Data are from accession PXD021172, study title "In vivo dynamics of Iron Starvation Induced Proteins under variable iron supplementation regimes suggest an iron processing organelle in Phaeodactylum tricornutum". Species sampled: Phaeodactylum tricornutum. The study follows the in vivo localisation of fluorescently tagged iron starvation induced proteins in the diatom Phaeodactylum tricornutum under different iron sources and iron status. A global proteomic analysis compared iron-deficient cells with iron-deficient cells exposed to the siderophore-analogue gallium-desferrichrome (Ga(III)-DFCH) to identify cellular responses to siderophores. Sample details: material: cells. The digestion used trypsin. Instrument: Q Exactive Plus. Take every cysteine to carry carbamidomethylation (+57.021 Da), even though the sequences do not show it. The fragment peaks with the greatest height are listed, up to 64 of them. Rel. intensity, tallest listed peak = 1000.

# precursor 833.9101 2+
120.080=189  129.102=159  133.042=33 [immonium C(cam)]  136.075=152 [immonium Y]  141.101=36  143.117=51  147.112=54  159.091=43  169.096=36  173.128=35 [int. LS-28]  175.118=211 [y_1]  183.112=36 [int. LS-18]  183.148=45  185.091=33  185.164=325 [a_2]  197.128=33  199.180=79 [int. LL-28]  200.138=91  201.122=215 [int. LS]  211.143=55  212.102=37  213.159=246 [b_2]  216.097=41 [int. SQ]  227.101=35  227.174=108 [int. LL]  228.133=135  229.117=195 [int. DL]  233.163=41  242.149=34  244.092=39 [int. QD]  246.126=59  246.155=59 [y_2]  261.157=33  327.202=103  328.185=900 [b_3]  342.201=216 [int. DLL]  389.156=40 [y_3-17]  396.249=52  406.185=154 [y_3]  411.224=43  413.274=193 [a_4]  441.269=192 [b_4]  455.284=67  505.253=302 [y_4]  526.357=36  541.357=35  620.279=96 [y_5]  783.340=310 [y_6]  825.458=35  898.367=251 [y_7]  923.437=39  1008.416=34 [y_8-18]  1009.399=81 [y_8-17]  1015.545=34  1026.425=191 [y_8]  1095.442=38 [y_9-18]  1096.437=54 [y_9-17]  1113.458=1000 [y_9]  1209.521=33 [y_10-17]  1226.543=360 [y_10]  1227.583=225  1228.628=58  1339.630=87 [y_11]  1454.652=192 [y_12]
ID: LVDLLSQDYDVCAR (confidence 0.99)
Modified residues: only the fixed ones
Calculated monoisotopic mass: 1665.8032 Da
Precursor mass error: +1.5 ppm
Intensity explained: 77%
Cleavages seen: 12 of 13
Protein match: Adenylosuccinate synthetase (PHATRDRAFT_26256, B7FUM7)
Residues: 109-122
Protein's organism: Phaeodactylum tricornutum
Measured neutral mass: 1665.806 Da